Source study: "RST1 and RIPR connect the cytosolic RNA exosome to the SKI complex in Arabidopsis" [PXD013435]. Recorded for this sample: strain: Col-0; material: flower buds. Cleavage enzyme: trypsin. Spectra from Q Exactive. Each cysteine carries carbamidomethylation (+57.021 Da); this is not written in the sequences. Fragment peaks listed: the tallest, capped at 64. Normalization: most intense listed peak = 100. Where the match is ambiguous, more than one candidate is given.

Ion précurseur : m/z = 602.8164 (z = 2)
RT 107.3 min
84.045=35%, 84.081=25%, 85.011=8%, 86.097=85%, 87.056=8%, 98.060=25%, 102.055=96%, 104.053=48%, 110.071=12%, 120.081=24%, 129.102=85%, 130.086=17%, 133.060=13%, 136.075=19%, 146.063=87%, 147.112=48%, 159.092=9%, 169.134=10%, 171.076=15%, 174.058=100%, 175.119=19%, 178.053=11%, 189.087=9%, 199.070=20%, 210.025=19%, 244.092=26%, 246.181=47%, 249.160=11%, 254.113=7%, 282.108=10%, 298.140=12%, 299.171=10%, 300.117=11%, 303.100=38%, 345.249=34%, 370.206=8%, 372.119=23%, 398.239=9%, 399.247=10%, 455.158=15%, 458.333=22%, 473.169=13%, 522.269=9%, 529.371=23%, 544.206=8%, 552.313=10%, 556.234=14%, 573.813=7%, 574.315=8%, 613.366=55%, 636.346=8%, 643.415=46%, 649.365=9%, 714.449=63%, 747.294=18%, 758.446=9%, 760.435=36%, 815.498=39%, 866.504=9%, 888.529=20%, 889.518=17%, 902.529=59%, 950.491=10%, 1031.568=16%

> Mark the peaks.
147.112 = y1, 246.181 = y2, 345.249 = y3, 458.333 = y4, 529.371 = y5, 643.415 = y6, 714.449 = y7, 815.498 = y8, 902.529 = y9, 1031.568 = y10, 174.058 = b1, 303.100 = b2, 747.294 = b7, 129.102 = y1-H2O, 130.086 = y1-NH3, 399.247 = y8-H2O++, 372.119 = b3-H2O, 473.169 = b4-H2O, 544.206 = b5-H2O, 146.063 = a1, 171.076 = internal-ST-H2O, 189.087 = internal-ST, 299.171 = internal-NAL, 370.206 = internal-ANAL, 398.239 = internal-NALV, 84.045 = immonium E-H2O, 84.081 = immonium K-NH3, 86.097 = immonium L/I, 87.056 = immonium N, 102.055 = immonium E, 104.053 = immonium M

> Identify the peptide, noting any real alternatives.
1) [Acetyl]-MESTANALVVK | 99%

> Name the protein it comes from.
Protein NBR1 homolog (NBR1, Q9SB64), residues 1 to 11 (shared; other genes: 2).

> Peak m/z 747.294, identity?
The peak at m/z 747.294 comes from b7, that is, the first 7 residues (MESTANA), charge 1+.